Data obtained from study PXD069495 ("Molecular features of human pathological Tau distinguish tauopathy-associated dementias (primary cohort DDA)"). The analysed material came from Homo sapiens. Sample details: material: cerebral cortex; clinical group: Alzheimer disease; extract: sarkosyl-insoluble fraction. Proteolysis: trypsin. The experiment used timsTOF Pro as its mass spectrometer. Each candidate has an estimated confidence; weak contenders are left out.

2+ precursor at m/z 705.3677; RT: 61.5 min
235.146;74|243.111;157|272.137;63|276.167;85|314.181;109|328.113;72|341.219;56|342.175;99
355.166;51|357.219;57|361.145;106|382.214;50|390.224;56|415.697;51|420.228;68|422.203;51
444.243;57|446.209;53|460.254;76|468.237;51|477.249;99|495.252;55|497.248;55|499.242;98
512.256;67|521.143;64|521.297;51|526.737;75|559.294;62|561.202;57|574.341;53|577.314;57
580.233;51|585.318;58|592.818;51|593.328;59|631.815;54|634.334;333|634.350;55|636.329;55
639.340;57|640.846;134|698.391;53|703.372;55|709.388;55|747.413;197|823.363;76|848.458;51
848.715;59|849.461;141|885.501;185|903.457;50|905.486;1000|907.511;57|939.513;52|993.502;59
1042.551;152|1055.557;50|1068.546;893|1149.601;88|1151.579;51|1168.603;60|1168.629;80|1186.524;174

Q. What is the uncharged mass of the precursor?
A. The calculation (m/z − 1.00728) × 2 returns 1408.721 Da.

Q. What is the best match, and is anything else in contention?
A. GGQVYGTLGGMLTR
Certainty: 0.99

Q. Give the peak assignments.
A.
  243.111 b3+
  276.167 y2+
  314.181 a4+
  342.175 b4+
  444.243 y9-H2O++
  559.294 y5-H2O+
  577.314 y5+
  634.334 y6+
  639.340 y12-H2O++
  747.413 y7+
  848.458 y8+
  905.486 y9+
  1068.546 y10+
  1149.601 y11-H2O+

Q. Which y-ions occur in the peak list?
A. y2, y5, y6, y7, y8, y9 and y10.

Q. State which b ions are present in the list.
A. b3 and b4.

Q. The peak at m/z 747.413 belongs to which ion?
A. m/z: 747.413 | Ion: y7+ | Description: the last 7 residues (LGGMLTR), charge 1+

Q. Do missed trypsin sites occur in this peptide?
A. No site was missed.